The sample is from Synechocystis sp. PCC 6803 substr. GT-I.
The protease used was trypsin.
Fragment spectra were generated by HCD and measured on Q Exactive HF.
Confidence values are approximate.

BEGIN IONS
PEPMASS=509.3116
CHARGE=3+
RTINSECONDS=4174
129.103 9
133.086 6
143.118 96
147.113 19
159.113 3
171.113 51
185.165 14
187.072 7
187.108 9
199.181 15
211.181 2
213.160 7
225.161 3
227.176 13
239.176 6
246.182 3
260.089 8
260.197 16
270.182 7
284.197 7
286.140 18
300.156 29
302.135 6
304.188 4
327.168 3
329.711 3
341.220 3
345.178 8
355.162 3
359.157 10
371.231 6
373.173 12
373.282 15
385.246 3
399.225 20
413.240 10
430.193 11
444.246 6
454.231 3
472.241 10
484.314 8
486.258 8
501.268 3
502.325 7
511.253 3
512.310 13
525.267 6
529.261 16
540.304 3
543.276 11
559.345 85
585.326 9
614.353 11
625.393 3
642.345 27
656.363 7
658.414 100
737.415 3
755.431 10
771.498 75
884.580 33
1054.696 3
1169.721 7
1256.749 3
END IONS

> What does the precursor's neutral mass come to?
The value is 1524.913 Da, the product of (m/z − 1.00728) and 3.

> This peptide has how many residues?
Its length is 15 residues.

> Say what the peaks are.
129.103 -> y1-H2O, 143.118 -> a2, 147.113 -> y1, 159.113 -> int VS-CO, 171.113 -> b2, 185.165 -> int LV-CO, 187.072 -> int GE, 187.108 -> int VS, 199.181 -> int IL-CO, 213.160 -> int LV, 227.176 -> int IL, 260.089 -> int SDG, 260.197 -> y2, 270.182 -> b3, 284.197 -> int GIL, 286.140 -> int DGI, 300.156 -> int GEL, 302.135 -> int VSD, 329.711 -> y6 2+, 359.157 -> int VSDG, 373.173 -> int SDGI, 373.282 -> y3, 399.225 -> int DGIL, 413.240 -> int GELL, 444.246 -> a5, 454.231 -> b5-H2O, 472.241 -> b5, 484.314 -> y4-H2O, 501.268 -> a6, 502.325 -> y4, 511.253 -> b6-H2O, 529.261 -> b6, 559.345 -> y5, 614.353 -> a7, 642.345 -> b7, 658.414 -> y6, 737.415 -> b8-H2O, 755.431 -> b8, 771.498 -> y7, 884.580 -> y8, 1054.696 -> y10, 1169.721 -> y11, 1256.749 -> y12

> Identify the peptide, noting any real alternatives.
AVVSDGILLVGELLK (99%)